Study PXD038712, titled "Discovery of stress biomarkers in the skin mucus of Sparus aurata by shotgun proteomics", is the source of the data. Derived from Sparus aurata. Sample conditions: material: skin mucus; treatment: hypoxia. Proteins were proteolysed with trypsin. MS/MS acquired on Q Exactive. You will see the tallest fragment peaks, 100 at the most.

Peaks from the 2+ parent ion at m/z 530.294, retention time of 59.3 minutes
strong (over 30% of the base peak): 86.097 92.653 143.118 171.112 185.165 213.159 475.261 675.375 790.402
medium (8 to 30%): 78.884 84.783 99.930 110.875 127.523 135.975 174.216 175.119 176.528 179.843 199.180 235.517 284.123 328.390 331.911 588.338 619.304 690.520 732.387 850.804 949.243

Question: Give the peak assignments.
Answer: [(86.10, "imm L/I"), (143.12, "a2"), (171.11, "b2"), (175.12, "y1"), (185.17, "int. LV-CO"), (213.16, "int. LV"), (475.26, "y4"), (588.34, "y5"), (675.38, "y6"), (790.40, "y7")]

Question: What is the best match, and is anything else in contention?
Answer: GLVDSITAQR
Conf.: high, 99%